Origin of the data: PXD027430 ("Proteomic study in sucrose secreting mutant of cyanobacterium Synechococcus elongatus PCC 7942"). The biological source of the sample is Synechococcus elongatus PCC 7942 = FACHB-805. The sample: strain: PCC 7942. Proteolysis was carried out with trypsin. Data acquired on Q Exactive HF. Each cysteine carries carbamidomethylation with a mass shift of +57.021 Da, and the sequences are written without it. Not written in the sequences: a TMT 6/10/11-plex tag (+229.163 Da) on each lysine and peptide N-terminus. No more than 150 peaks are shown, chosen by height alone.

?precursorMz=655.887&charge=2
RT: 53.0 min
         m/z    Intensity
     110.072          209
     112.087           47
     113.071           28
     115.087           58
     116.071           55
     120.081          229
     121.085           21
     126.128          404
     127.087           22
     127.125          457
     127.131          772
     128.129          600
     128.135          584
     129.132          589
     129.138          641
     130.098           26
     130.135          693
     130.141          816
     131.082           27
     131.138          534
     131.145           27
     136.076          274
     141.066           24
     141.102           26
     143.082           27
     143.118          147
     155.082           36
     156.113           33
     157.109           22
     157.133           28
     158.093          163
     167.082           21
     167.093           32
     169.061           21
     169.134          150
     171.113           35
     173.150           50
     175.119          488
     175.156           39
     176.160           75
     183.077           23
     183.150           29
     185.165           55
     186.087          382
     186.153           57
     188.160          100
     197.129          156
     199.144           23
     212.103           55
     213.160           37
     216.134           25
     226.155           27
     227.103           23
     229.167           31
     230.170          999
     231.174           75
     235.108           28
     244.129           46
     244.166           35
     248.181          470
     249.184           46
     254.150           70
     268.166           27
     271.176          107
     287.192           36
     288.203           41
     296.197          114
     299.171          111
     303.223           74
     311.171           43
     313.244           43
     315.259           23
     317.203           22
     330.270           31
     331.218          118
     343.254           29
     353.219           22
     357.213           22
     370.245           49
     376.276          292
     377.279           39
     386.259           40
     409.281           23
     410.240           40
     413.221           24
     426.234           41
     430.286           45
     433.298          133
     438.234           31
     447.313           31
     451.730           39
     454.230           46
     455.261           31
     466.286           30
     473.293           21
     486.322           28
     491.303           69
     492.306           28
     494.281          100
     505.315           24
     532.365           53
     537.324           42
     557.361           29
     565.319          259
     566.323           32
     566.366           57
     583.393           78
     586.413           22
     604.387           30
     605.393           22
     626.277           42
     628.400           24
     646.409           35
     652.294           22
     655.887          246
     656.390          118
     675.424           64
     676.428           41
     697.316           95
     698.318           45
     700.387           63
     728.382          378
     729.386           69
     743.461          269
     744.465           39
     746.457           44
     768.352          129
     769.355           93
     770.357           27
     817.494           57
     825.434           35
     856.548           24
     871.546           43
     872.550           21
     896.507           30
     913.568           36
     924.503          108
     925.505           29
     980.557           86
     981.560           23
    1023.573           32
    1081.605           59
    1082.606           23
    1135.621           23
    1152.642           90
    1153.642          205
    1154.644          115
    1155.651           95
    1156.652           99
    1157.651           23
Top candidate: TYAYPVVLR (confidence 0.99)
Mods: only the fixed ones; Matched intensity: 62%; Precursor neutral mass: 1309.759 Da; Order taken from the database: none
Assigned peaks: 230.170 = whole tag; 130.141 = tag reporter; 127.131 = tag reporter; 130.135 = tag reporter; 129.138 = tag reporter; 128.129 = tag reporter; 129.132 = tag reporter; 128.135 = tag reporter; 131.138 = tag reporter; 175.119 = y1; 127.125 = tag reporter; 126.128 = tag reporter; 728.382 = b4; 136.076 = Y immonium; 565.319 = b3; 655.887 = precursor 2+; 158.093 = y1-NH3; 656.390 = precursor 2+ M+1; 331.218 = b1; 296.197 = int(PVV); 924.503 = b6; 271.176 = y2-NH3; 494.281 = b2; 980.557 = y8; 583.393 = y5; 231.174 = whole tag M+1; 303.223 = a1; 729.386 = b4 M+1; 700.387 = a4; 566.366 = y5-NH3; 817.494 = y7; 370.245 = y3-NH3; 112.087 = R-NH3 immonium; 746.457 = y6; 537.324 = a3; 288.203 = y2; 825.434 = b5; 566.323 = b3 M+1; 1023.573 = b7; 896.507 = a6; 466.286 = a2; 925.505 = b6 M+1; 131.145 = tag reporter; 409.281 = int(PVVL); 981.560 = y8 M+1; 157.109 = y1-H2O